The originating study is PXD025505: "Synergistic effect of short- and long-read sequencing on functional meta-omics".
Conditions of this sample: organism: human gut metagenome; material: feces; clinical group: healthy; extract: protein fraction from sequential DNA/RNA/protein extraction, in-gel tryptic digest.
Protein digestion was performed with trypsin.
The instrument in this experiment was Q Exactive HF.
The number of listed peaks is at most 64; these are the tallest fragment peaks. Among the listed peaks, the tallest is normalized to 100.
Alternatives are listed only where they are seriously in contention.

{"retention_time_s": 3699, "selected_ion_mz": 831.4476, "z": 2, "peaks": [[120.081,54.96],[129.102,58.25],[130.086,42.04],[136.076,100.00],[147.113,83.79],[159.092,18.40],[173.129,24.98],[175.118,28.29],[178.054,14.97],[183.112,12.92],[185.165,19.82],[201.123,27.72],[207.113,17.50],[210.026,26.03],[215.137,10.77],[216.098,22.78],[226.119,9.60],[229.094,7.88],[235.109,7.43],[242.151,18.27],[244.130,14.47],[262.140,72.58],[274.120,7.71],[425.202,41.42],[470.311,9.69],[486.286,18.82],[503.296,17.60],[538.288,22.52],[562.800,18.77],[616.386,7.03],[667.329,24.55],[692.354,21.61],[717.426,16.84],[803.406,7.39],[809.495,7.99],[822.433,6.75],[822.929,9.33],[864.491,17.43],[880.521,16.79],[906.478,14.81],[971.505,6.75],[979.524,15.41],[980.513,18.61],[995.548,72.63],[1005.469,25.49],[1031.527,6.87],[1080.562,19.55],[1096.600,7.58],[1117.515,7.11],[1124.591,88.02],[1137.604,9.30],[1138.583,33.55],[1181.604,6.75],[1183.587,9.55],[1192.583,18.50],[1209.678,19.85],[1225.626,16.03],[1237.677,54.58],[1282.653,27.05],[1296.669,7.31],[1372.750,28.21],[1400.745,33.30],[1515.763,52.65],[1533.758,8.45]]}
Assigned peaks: 136.076 [imm(Y)] | 1124.591 [b10] | 147.113 [y1] | 995.548 [b9] | 262.140 [y2] | 129.102 [y1-H2O] | 1237.677 [b11] | 1515.763 [b13] | 130.086 [y1-NH3] | 425.202 [y3] | 1400.745 [b12] | 1372.750 [a12] | 201.123 [b2] | 173.129 [a2] | 667.329 [y5] | 538.288 [y4] | 692.354 [b12-NH3^2+] | 1209.678 [a11] | 562.800 [b10^2+] | 1192.583 [y10] | 880.521 [b8] | 244.130 [y2-H2O] | 183.112 [b2-H2O] | 470.311 [b4] | 822.929 [precursor-NH3^2+] | 809.495 [b7] | 1096.600 [a10] | 822.433 [precursor-H2O^2+]
Match: SLIRPELADELYDK, probability 90%
Modified residues: none
Formula: C74H120N18O25
Mass error: +8.1 ppm
Matched intensity: 63%
Bonds covered: 9 of 13
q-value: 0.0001
Neutral mass: 1660.881 Da